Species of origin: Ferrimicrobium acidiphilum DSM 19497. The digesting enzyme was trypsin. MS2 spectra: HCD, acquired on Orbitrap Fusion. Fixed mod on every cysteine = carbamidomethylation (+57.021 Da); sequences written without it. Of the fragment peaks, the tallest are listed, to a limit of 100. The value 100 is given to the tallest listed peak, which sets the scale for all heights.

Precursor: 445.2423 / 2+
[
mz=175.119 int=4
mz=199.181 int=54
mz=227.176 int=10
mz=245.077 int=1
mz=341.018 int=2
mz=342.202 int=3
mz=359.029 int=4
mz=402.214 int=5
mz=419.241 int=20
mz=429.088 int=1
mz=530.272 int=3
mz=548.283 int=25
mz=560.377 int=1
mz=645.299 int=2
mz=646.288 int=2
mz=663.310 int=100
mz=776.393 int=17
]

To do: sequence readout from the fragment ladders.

The precursor's neutral mass is 888.470 Da, given m/z 445.2423 and charge 2+.

The y series goes from the C-terminus, and its starting value is water plus a proton (19.018):
y1 175.119: +156.101 = R
y3 419.241: +244.122 = possibly F + P, or L/I + M
y4 548.283: +129.042 = E
y5 663.310: +115.027 = D
y6 776.393: +113.083 = L/I
From the last y ion up to MH+: 113.08 = L/I

b series, read from the N-terminus, beginning at a proton (1.007):
b2 227.176: +226.169 = perhaps L/I + L/I
b3 342.202: +115.026 = D

Putting the steps together: LLDE<244.122>R. This is not a full sequence. L is written for L/I.

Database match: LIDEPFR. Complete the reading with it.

- PF: calculated 244.121, observed 244.122
Total: 888.471 Da calculated, 888.470 Da from the precursor.

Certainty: firm
Matched peaks:
| m/z | ion |
|---|---|
| 175.119 | y1 |
| 199.181 | a2 |
| 227.176 | b2 |
| 245.077 | internal DE |
| 342.202 | b3 |
| 402.214 | y3-17 |
| 419.241 | y3 |
| 530.272 | y4-18 |
| 548.283 | y4 |
| 645.299 | y5-18 |
| 646.288 | y5-17 |
| 663.310 | y5 |
| 776.393 | y6 |